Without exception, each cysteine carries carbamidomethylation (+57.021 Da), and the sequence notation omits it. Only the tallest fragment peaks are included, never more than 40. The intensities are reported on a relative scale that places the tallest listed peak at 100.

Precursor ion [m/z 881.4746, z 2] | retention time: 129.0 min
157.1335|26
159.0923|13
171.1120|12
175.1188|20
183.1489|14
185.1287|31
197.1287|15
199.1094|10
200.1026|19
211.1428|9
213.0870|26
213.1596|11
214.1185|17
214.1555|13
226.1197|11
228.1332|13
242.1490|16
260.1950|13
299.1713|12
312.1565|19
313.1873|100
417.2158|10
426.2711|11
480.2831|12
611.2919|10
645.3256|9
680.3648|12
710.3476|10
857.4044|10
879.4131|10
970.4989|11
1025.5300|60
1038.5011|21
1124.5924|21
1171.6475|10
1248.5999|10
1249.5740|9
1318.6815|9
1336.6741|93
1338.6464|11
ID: LAQLPDVPTFAELGYK (confidence 90%)
PTMs: none
Calculated monoisotopic mass: 1760.9349 Da
Share of listed intensity explained: 70%
Bonds covered: 7 of 15
From protein: Extra-cytoplasmic solute receptor protein (bug, Q1LDI3)
Taxon: Cupriavidus metallidurans
Neutral mass: 1760.935 Da
Order not shown by the fragments: L1-A2, P5-D6, P8-F10, A11-E12, L13-K16
Fragment matches:
mz,ion
480.28,y4
680.36,y6
1025.53,y9
1124.59,y10
1336.67,y12
185.13,b2
313.19,b3
426.27,b4
1318.68,y12-H2O
157.13,a2
171.11,int. LG
183.15,int. LP-CO
197.13,int. VP
199.11,int. PT
200.10,int. AQ
211.14,int. LP
213.09,int. PD
214.16,int. QL-CO
242.15,int. QL
312.16,int. PDV
417.22,int. PTFA

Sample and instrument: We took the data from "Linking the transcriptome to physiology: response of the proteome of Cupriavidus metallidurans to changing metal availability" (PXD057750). In terms of species, the sample is from Cupriavidus metallidurans CH34. Experimental condition: medium: Tris-buffered mineral salt medium with sodium gluconate. Enzymatic digestion was performed using trypsin. The spectra come from Orbitrap Exploris 480, and fragmentation was by HCD.